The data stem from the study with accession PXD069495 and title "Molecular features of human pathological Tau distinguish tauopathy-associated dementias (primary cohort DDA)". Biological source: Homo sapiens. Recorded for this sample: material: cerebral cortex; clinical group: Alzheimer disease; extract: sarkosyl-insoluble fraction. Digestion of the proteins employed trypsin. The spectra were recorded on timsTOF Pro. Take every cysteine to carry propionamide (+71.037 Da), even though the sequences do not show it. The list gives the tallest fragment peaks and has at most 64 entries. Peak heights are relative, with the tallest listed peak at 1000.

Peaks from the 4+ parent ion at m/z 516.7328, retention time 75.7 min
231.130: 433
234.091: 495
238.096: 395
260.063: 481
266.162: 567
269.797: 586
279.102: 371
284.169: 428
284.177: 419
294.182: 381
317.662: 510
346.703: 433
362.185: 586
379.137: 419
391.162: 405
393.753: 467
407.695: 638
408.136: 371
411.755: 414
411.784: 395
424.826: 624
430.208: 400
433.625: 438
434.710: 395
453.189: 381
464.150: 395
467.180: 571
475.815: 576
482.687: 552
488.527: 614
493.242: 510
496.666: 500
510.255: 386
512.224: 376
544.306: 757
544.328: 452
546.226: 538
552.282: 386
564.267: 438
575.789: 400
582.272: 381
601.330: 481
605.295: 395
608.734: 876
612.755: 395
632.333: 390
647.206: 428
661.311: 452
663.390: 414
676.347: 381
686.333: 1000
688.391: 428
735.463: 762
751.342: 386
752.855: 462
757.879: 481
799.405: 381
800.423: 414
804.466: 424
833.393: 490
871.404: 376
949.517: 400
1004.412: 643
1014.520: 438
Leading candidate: SCCDYSLHVDISEWHK
Confidence: very likely, 90%
Other contenders: n/a
Formula: C89H130N24O29S2 | Theoretical neutral mass: 2062.8877 Da | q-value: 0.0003 | Protein's organism: Homo sapiens | Observed mass: 2062.902 Da | Stretches of unproven order: S1-S6, H8-D10, S12-W14, H15-K16
Peak identities: 234.091 = a2, 266.162 = y2-H2O, 284.169 = y2, 408.136 = a3, 512.224 = parent-H2O^4+, 575.789 = y9^2+, 582.272 = y4-NH3, 632.333 = y10^2+, 686.333 = y5, 799.405 = y6